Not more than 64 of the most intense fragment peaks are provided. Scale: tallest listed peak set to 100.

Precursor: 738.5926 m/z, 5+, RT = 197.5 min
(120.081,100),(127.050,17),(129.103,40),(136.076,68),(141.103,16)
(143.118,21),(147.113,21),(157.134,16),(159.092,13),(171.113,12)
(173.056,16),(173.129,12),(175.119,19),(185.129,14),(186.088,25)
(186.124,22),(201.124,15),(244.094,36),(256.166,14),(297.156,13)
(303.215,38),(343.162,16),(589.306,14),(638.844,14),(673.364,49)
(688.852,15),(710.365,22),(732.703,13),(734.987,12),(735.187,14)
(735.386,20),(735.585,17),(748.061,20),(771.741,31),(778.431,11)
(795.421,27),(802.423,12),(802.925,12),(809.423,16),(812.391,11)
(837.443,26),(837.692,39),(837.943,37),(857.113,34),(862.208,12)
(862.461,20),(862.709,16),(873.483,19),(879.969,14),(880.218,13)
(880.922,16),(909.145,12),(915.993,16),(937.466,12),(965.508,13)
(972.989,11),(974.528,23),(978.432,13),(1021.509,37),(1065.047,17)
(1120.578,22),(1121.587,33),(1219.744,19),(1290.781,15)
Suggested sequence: GDAVLVHAGSGGVGQAAIAIALHAGC(+57.02)DVFTTVGTPDKR - firm
Mods: carbamidomethylation on C26; Precursor mass error: +12.9 ppm; Backbone bonds with an ion: 20 of 37; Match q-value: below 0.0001; Source protein: Fatty acid synthase (A0A8R2R2F9); Protein's organism: Bombyx mori; Precursor neutral mass: 3687.927 Da; Stretches of unproven order: G1-D2, L5-G11, A19-I20, A24-F29, T31-V32, G33-D36
What each peak is:
(120.081,100) [imm F],(127.050,17) [unknown],(129.103,40) [unknown],(136.076,68) [unknown],(141.103,16) [unknown]
(143.118,21) [int. AV-CO],(147.113,21) [unknown],(157.134,16) [int. AI-CO],(159.092,13) [unknown],(171.113,12) [int. AV]
(173.056,16) [b2+],(173.129,12) [int. TV-CO],(175.119,19) [y1+],(185.129,14) [int. AI],(186.088,25) [int. GQ]
(186.124,22) [unknown],(201.124,15) [int. TV],(244.094,36) [b3+],(256.166,14) [int. AAI],(297.156,13) [unknown]
(303.215,38) [y2+],(343.162,16) [b4+],(589.306,14) [b14++],(638.844,14) [unknown],(673.364,49) [y6+]
(688.852,15) [b16++],(710.365,22) [y20+++],(732.703,13) [unknown],(734.987,12) [precursor-H2O^5],(735.187,14) [precursor-H2O^5 13C]
(735.386,20) [precursor-H2O^5 13C2],(735.585,17) [precursor-H2O^5 13C3],(748.061,20) [y21+++],(771.741,31) [y22+++],(778.431,11) [unknown]
(795.421,27) [y23+++],(802.423,12) [b9-H2O+],(802.925,12) [unknown],(809.423,16) [unknown],(812.391,11) [y15++]
(837.443,26) [unknown],(837.692,39) [unknown],(837.943,37) [unknown],(857.113,34) [y25+++],(862.208,12) [unknown]
(862.461,20) [unknown],(862.709,16) [unknown],(873.483,19) [y8+],(879.969,14) [unknown],(880.218,13) [unknown]
(880.922,16) [y16++],(909.145,12) [y27+++],(915.993,16) [unknown],(937.466,12) [y17++],(965.508,13) [unknown]
(972.989,11) [y18++],(974.528,23) [y9+],(978.432,13) [unknown],(1021.509,37) [b12+],(1065.047,17) [y20++]
(1120.578,22) [b13+],(1121.587,33) [unknown],(1219.744,19) [unknown],(1290.781,15) [unknown]

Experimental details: Sample origin: Bombyx mori. Conditions of this sample: extract: HILIC glycopeptide enrichment, trypsin in-solution digest. Proteolysis: trypsin. Which instrument and fragmentation? Q Exactive HF and HCD.